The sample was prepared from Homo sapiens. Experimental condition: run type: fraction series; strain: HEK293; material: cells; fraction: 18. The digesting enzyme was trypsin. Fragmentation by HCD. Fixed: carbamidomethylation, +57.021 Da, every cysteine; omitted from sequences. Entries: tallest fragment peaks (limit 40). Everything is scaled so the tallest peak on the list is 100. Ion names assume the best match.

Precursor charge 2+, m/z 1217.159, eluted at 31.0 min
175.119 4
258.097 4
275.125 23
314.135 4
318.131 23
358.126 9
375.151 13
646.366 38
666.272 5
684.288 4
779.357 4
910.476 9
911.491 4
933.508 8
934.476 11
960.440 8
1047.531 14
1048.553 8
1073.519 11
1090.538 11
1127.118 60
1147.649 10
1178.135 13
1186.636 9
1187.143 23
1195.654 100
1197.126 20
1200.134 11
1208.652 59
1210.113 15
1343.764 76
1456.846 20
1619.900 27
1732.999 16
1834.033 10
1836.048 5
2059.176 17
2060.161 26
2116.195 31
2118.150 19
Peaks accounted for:
175.119,y1
646.366,y5
933.508,y8
1147.649,y10
1343.764,y12
1456.846,y13
1619.900,y14
1732.999,y15
1834.033,y16
2059.176,y18
2116.195,y19
1127.118,y20²⁺
318.131,b2
375.151,b3
1090.538,b9
684.288,b6-NH3
960.440,b8-NH3
1073.519,b9-NH3
934.476,b17-NH3²⁺
1208.652,precursor-NH3²⁺
Best match: (+43.01)-HHGPQTLYLPVTLSSIPVFQR
Posterior probability: 99%
Elemental formula: C112H173N31O30
Calculated mass: 2432.2965 Da
Measured neutral mass: 2432.303 Da